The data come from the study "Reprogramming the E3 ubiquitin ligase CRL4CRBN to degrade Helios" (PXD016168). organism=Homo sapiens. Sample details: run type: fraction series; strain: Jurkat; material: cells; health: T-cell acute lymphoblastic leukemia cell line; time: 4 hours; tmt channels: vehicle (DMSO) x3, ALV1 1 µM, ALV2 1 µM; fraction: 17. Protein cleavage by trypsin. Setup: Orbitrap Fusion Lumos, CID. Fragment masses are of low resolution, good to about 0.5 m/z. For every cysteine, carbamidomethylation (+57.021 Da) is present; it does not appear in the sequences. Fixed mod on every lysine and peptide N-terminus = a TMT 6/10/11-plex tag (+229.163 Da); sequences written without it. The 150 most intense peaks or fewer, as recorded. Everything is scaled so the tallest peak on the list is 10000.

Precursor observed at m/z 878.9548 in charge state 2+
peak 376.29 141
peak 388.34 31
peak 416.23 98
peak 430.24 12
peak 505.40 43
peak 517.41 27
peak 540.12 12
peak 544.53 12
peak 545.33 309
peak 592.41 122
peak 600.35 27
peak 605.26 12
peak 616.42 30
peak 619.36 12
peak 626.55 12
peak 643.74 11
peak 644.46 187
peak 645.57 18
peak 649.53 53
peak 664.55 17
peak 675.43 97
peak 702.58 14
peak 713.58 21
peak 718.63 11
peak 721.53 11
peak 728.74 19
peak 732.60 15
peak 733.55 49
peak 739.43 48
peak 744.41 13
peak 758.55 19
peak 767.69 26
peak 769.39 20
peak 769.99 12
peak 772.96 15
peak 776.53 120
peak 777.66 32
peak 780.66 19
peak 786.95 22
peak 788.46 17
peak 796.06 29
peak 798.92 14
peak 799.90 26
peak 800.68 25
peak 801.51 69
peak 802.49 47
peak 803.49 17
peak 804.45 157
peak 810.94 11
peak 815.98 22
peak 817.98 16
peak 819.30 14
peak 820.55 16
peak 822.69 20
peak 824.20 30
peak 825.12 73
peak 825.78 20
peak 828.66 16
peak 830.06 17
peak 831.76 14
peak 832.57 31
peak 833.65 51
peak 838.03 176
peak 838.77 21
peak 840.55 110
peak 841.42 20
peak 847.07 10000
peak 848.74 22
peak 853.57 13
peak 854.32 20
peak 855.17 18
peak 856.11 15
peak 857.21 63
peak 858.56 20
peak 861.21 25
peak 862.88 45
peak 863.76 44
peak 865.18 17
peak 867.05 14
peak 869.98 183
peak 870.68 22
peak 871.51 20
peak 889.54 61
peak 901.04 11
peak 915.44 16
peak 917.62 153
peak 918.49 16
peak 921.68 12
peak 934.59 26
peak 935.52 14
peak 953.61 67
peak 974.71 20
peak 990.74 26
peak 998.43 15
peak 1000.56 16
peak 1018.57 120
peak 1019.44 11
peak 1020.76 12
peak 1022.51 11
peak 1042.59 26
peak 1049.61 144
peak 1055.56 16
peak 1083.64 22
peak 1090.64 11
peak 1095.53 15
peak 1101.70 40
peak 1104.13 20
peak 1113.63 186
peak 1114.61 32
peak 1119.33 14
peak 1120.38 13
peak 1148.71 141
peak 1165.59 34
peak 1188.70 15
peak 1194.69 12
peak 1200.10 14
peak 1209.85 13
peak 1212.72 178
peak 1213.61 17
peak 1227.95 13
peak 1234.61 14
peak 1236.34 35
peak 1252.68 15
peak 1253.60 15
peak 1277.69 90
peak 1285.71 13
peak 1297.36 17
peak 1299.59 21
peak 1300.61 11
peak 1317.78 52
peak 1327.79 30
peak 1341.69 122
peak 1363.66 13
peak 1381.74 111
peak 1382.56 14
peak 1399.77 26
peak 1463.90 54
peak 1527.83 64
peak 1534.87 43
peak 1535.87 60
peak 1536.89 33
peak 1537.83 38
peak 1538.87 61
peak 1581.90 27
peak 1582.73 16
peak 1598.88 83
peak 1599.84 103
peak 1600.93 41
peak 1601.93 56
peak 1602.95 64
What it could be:
  WEVCLTM(+15.99)SEK (confidence 90%)
Modified residues: oxidation on M7; Elemental formula: C71[13C]8H127N15[15N]2O23S2; Theoretical neutral mass: 1755.8941 Da; Share of listed intensity explained: 2%; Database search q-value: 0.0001; Protein: DNA topoisomerase 2-alpha (TOP2A, P11388); Position in protein: 297-306; Protein's organism: Homo sapiens; Stretches of unproven order: W1-E2, V3-K10
Explained peaks:
- b2, 545.33